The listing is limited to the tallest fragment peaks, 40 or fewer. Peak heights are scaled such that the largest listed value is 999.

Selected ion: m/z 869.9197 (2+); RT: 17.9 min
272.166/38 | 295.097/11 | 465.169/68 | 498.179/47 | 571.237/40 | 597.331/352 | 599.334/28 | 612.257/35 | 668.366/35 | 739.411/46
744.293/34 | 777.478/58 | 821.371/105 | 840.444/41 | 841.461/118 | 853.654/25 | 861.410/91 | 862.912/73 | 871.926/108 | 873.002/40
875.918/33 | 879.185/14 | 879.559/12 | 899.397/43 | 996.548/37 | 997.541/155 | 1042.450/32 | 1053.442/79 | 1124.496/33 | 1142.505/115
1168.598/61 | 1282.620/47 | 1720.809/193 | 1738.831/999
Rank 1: ANGDVNGDGVTAAPVEPR, probability 0.90
Modified residues: none
Formula: C71H115N23O28
Precursor mass error: -1.9 ppm
Explained intensity: 62%
Backbone bonds with an ion: 7 of 17
Protein: PHD-type domain-containing protein (PDIGIT_LOCUS5980, A0A9W4XU50)
Protein's organism: Periconia digitata
Measured neutral mass: 1737.825 Da
Residues whose order the peaks leave open: A1-V5, G7-D8, G9-V10, P14-R18
Fragment annotation: 571.237 = b6 | 597.331 = y5 | 668.366 = y6 | 739.411 = y7 | 840.444 = y8 | 861.410 = p-NH3++ | 899.397 = b10 | 996.548 = y10 | 1053.442 = b12-H2O | 1124.496 = b13-H2O | 1142.505 = b13 | 1168.598 = y12 | 1282.620 = y13 | 1738.831 = p

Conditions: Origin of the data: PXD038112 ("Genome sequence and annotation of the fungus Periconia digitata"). Sample species: Periconia digitata. Recorded for this sample: strain: Y3 (CNCM I-4278); material: mycelium. Proteins were digested with trypsin. The mass spectrometer was timsTOF Pro.